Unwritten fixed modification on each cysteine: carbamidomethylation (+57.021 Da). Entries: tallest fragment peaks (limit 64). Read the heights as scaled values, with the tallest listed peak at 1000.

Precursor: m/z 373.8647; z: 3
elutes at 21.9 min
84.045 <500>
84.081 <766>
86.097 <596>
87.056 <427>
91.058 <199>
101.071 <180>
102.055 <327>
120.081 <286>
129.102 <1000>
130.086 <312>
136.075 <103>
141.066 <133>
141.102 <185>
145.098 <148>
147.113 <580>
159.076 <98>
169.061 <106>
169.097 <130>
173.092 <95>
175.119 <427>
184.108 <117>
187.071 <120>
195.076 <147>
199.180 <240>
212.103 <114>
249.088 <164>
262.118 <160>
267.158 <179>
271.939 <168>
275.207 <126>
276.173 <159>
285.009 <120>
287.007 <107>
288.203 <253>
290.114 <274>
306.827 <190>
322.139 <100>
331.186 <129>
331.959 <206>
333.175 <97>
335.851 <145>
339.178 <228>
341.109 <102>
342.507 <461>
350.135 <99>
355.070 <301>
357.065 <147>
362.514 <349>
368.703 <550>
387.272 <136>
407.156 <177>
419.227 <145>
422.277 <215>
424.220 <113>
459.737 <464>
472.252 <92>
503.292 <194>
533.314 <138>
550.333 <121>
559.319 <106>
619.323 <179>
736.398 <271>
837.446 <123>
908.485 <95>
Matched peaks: 147.113: y1 | 275.207: y2 | 422.277: y3 | 550.333: y4 | 736.398: y6 | 368.703: y6++ | 837.446: y7 | 419.227: y7++ | 908.485: y8 | 335.851: y9+++ | 212.103: b2 | 129.102: y1-H2O | 130.086: y1-NH3 | 267.158: y4-NH3++ | 331.186: y5-H2O++ | 195.076: b2-NH3 | 87.056: a1 | 184.108: a2 | 84.045: immonium E-H2O | 84.081: immonium K-NH3 | 101.071: immonium Q | 102.055: immonium E | 120.081: immonium F
Assignment: NPATGEQFKK (confidence 0.99)
Modifications: none; Calculated mass: 1118.5720 Da; Precursor error: +0.2 ppm; Explained intensity: 47%; Bonds covered: 8 of 9; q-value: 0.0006; Neutral mass: 1118.572 Da

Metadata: Conditions of this sample: organism: bacterioplankton community (unclassified bacteria); material: seawater, 0.2-3 µm filter fraction (free-living bacteria); setting: coastal North Sea, 1 m depth, spring phytoplankton bloom; time: sampling day 7; time of day: 9 pm (late); fraction: gel slice 20. Cleavage enzyme: trypsin. Instrument and fragmentation method: Q Exactive, HCD.